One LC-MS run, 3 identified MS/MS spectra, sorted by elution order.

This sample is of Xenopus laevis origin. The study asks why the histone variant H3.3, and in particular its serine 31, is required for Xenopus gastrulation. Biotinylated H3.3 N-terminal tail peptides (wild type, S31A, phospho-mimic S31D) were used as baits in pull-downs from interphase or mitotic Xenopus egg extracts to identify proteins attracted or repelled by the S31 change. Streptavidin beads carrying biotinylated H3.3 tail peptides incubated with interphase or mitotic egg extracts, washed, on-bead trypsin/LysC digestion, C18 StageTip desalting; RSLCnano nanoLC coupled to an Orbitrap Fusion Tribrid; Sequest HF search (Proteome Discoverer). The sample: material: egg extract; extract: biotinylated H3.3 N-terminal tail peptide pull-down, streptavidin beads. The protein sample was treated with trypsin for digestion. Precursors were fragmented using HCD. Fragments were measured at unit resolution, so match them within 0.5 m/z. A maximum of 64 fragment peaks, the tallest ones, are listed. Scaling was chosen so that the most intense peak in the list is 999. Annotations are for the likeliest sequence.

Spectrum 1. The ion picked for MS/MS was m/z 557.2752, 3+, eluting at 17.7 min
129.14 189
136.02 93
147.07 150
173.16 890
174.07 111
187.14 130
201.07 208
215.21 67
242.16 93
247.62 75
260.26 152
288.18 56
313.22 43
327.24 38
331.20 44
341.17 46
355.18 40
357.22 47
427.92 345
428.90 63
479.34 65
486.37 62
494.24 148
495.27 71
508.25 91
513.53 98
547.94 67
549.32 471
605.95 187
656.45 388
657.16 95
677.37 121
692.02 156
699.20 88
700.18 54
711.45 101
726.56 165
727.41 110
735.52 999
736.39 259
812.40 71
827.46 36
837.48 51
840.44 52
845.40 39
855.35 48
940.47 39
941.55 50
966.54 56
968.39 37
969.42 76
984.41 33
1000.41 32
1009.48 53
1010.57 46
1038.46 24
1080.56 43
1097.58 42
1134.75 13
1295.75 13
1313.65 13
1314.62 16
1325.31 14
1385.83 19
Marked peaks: 331.20 (y2+); 494.24 (y3+); 247.62 (y3++); 427.92 (y7++); 969.42 (y8+); 513.53 (y9++); 1097.58 (y10+); 549.32 (y10++); 605.95 (y11++); 656.45 (y12++); 692.02 (y13++); 735.52 (y14++); 201.07 (b2+); 288.18 (b3+); 313.22 (y2-H2O+); 837.48 (y7-NH3+); 1009.48 (y9-NH3+); 1080.56 (y10-NH3+); 726.56 (y14-H2O++); 341.17 (b4-H2O+); 173.16 (a2+); 260.26 (a3+); 136.02 (Y immonium)
Top hit: SLSATIAGDTSGDYRR [confident, 99%]
Theoretical neutral mass: 1668.8067 Da | Intensity explained: 64% | Organism: Xenopus laevis | Observed mass: 1668.804 Da

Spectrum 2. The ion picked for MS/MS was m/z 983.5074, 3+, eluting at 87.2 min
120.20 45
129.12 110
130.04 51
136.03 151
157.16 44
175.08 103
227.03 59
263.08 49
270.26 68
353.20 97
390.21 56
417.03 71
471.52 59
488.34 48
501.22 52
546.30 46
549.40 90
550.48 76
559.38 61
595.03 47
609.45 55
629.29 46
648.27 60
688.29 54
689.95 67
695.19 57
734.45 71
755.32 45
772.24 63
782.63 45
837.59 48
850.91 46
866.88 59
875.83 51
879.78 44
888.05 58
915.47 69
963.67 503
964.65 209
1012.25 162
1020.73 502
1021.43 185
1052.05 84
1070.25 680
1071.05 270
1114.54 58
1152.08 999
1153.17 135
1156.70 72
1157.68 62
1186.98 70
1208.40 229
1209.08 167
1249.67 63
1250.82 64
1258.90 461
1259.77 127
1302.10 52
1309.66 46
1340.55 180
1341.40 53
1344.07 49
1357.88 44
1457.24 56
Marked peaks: 175.08 (y1+); 549.40 (y4+); 772.24 (y13++); 879.78 (y15++); 963.67 (y17++); 1020.73 (y18++); 1070.25 (y19++); 1208.40 (y21++); 1258.90 (y22++); 1340.55 (y23++); 270.26 (b3+); 1249.67 (y22-H2O++); 629.29 (b6-H2O+); 129.12 (a2+); 120.20 (F immonium); 136.03 (Y immonium)
Top hit: VGLYTIYVNPANTYQFAVGGRDQFVR [probable, 90%]
Theoretical neutral mass: 2947.4981 Da | Intensity explained: 42% | Observed mass: 2947.500 Da

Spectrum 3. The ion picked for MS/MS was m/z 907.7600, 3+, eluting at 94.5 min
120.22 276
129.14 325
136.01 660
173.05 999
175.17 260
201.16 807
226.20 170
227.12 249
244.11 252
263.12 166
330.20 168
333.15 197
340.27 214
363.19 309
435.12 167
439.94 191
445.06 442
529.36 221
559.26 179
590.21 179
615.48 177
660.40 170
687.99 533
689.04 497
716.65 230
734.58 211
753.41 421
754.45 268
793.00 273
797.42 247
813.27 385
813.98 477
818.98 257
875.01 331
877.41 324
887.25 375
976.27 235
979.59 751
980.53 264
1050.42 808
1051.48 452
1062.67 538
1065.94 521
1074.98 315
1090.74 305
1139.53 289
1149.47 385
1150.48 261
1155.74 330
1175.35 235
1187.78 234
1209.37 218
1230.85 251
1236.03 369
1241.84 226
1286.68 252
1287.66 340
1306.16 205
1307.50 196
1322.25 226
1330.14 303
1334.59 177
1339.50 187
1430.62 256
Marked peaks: 175.17 (y1+); 363.19 (y3+); 687.99 (y6+); 1050.42 (y9+); 1149.47 (y10+); 1286.68 (y11+); 813.27 (y14++); 887.25 (y15++); 615.48 (y16+++); 1139.53 (y21++); 201.16 (b2+); 330.20 (b3+); 445.06 (b4+); 1175.35 (b12-H2O+); 173.05 (a2+); 979.59 (y18++ or y8+); 1065.94 (b20++ or y20++); 120.22 (F immonium); 136.01 (Y immonium); 1051.48 (y9+ M+1); 1150.48 (y10+ M+1)
Top hit: SLEDFGDGGAFPEIHVAQYPLDMGR [confident, 99%]
Theoretical neutral mass: 2720.2541 Da | Intensity explained: 45% | Observed mass: 2720.258 Da